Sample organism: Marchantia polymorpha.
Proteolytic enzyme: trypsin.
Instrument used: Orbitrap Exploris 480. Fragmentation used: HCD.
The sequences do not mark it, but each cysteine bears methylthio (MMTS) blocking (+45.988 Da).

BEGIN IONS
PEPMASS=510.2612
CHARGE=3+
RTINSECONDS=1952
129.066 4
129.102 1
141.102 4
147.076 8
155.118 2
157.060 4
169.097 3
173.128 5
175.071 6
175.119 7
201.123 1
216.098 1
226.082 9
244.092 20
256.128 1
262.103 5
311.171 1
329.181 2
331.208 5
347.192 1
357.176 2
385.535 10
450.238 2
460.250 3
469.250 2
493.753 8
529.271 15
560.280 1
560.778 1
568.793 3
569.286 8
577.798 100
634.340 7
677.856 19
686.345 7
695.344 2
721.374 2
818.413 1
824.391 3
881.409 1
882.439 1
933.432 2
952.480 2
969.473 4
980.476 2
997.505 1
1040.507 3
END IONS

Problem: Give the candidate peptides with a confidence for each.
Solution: SSSLPASGRPEEGVR
Estimated confidence: secure, 99%

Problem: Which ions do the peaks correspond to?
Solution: [(141.102, "int PA-CO"), (147.076, "a2"), (157.060, "b2-H2O"), (169.097, "int PA"), (173.128, "int SL-CO"), (175.071, "b2"), (175.119, "y1"), (201.123, "int SL"), (216.098, "int ASG"), (244.092, "b3-H2O"), (256.128, "int PAS"), (262.103, "b3"), (331.208, "y3"), (357.176, "b4-H2O"), (450.238, "y8²⁺"), (460.250, "y4"), (469.250, "int PASGR"), (493.753, "y9²⁺"), (529.271, "y10²⁺"), (568.793, "y11-H2O²⁺"), (569.286, "y11-NH3²⁺"), (577.798, "y11²⁺"), (634.340, "y12²⁺"), (677.856, "y13²⁺"), (686.345, "y6"), (721.374, "y14²⁺"), (882.439, "y8-NH3"), (969.473, "y9-NH3"), (1040.507, "y10-NH3")]

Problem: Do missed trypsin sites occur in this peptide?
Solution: Missed sites: 0.

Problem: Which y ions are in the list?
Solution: y1, y3, y4, y6, y8, y9, y10, y11, y12, y13 and y14.